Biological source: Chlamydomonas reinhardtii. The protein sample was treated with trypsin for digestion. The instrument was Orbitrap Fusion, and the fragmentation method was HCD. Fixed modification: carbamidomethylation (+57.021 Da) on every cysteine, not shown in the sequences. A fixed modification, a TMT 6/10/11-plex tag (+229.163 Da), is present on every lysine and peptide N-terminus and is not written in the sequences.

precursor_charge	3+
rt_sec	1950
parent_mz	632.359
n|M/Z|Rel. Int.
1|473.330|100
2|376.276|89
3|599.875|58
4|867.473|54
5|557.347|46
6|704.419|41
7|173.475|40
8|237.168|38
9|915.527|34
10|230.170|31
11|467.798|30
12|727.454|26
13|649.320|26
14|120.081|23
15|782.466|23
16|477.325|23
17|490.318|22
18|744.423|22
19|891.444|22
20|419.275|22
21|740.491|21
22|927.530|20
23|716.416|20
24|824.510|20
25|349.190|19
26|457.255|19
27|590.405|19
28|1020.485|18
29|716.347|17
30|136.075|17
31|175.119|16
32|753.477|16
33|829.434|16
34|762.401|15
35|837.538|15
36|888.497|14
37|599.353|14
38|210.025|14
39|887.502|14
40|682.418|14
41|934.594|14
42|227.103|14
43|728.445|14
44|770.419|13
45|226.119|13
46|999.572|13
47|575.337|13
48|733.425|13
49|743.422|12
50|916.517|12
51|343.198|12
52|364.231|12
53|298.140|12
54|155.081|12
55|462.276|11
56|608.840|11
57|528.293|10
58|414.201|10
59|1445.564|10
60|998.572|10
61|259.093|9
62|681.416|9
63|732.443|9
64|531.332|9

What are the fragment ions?
ion	m/z
y1	175.119
y4	457.255
y5	528.293
y7	770.419
y8	867.473
b4	704.419
b6	915.527
imm. F	120.081
cleaved tag	230.170

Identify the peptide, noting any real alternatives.
VFLDPNLPELAPGQR - 0.99

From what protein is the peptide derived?
Acyl-CoA dehydrogenase (CHLRE_16g675850v5, A0A2K3CVE5), residues 129 to 143.

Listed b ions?
b4 and b6.

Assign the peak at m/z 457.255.
The ion y4 accounts for m/z 457.255: the last 4 residues (PGQR), charge 1+.

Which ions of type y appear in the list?
y1, y4, y5, y7 and y8.